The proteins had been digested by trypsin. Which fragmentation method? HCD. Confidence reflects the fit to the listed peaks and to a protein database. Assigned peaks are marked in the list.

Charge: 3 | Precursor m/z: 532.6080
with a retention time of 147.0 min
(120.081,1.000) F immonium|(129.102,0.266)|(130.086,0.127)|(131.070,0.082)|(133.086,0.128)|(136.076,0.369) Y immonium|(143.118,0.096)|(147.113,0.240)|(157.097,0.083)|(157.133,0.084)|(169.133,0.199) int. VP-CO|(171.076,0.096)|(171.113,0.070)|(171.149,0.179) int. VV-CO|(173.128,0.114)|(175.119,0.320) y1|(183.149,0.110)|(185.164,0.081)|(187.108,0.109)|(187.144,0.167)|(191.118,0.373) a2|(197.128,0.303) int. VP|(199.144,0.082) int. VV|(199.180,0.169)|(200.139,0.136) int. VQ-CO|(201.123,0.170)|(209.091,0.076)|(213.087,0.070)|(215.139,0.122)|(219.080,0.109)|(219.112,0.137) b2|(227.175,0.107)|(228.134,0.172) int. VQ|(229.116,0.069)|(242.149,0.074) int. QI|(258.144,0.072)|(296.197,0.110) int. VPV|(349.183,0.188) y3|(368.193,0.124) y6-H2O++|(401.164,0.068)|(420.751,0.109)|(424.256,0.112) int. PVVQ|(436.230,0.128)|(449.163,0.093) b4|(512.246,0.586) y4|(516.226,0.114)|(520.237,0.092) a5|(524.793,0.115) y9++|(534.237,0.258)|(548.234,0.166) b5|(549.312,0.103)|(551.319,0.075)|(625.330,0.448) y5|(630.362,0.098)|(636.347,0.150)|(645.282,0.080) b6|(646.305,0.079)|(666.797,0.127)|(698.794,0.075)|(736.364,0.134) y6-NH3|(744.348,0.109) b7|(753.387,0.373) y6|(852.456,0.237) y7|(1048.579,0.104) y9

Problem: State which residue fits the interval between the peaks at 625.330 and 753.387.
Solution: A difference of 128.057 is observed; it matches glutamine (Q), residue mass 128.059.

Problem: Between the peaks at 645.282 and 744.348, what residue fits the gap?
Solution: gap=99.066; residue=valine (V); residue mass=99.068

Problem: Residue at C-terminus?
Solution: Arginine (R).

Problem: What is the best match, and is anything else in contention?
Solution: AFDDVPVVQIYSSR
Confidence: secure

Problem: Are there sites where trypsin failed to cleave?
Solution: No.

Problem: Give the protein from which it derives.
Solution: CLIP-associating protein 1 (CLASP1, Q7Z460), residues 305 to 318.

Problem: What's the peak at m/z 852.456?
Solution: m/z 852.456 is due to y7, that is, the last 7 residues (VQIYSSR), charge 1+.

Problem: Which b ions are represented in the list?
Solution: b2, b4, b5, b6 and b7.